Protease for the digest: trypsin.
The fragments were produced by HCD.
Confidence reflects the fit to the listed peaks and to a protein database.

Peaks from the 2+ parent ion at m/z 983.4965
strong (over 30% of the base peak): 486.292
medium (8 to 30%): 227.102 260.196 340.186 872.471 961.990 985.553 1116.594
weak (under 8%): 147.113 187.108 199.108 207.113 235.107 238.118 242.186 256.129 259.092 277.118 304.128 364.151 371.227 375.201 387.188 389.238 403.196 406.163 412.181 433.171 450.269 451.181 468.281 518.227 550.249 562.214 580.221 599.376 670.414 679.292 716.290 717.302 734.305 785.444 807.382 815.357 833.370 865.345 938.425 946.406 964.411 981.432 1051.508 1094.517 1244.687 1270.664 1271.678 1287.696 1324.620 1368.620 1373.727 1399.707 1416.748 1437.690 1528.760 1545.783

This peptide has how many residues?
It contains 17 residues.

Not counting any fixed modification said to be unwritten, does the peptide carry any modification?
Yes, as follows: carbamylation on K7.

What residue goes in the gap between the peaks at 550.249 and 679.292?
The spacing comes out at 129.043. That corresponds to glutamate (E), residue mass 129.043.

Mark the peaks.
m/z 147.11: y1+ +K
m/z 260.20: y2+ +L
m/z 389.24: y3+ +E
m/z 486.29: y4+ +P
m/z 599.38: y5+ +I
m/z 670.41: y6+ +A
m/z 785.44: y7+ +D
m/z 872.47: y8+ +S
m/z 985.55: y9+ +I
m/z 1116.59: y10+ +M
m/z 1287.70: y11+ +K[Carbamyl]
m/z 1416.75: y12+ +E
m/z 1545.78: y13+ +E
m/z 187.11: b2+ +VS
m/z 550.25: b5+ +SFE
m/z 679.29: b6+ +E
m/z 981.43: b8+ +K[Carbamyl]M
m/z 1094.52: b9+ +I
m/z 242.19: y2-H2O+
m/z 371.23: y3-H2O+
m/z 468.28: y4-H2O+
m/z 1270.66: y11-NH3+
m/z 1399.71: y12-NH3+
m/z 1528.76: y13-NH3+
m/z 256.13: b3-H2O+
m/z 403.20: b4-H2O+
m/z 833.37: b7-NH3+
m/z 964.41: b8-NH3+
m/z 199.11: internal PE-CO
m/z 207.11: internal SF-CO
m/z 227.10: internal PE
m/z 235.11: internal SF
m/z 259.09: internal EE
m/z 277.12: internal FE
m/z 340.19: internal IPE
m/z 364.15: internal SFE
m/z 387.19: internal ISDA
m/z 406.16: internal FEE
m/z 451.18: internal SSFE
m/z 1271.68: y11-NH3+ isotope

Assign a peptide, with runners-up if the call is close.
VSSFEEK[Carbamyl]MISDAIPELK (confidence 0.99)

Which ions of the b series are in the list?
b2, b5, b6, b8 and b9.

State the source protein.
Malate dehydrogenase, mitochondrial (MDH2, P40926), residues 308 to 324.

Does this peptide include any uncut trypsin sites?
None were missed.